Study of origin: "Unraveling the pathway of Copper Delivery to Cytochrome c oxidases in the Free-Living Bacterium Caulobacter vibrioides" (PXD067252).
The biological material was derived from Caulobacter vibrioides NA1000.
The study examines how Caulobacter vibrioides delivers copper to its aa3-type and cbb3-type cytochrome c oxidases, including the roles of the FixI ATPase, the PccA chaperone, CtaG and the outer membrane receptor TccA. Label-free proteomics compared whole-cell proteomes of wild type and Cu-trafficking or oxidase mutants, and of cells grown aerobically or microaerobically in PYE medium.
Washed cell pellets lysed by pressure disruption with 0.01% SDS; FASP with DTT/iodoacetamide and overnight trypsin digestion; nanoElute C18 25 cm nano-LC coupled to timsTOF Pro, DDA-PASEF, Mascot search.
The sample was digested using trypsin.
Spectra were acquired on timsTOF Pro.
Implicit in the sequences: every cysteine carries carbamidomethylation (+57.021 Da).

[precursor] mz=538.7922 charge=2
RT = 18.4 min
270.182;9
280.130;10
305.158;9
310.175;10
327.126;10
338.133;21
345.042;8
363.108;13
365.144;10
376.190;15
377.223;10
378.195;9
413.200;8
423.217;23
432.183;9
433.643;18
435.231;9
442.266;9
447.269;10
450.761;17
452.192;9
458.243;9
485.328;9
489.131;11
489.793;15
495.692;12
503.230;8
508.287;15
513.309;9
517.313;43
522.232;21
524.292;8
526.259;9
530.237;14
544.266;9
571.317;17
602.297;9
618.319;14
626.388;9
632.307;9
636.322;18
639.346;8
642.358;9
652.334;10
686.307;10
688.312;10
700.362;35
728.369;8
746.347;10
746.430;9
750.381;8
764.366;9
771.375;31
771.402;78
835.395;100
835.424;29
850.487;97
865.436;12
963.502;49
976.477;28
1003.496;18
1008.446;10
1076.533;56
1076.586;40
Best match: LKAELAEM[Oxidation]R
Probability: 0.99
Also possible: none in contention
Calculated mass: 1075.5696 Da
Bonds covered: 6 of 8
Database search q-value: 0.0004
Measured neutral mass: 1075.570 Da
Peak annotations:
522.23 y4
764.37 y6
835.40 y7
963.50 y8
442.27 b4
626.39 b6
571.32 y5-CH4SO
700.36 y6-CH4SO
746.35 y6-H2O
771.40 y7-CH4SO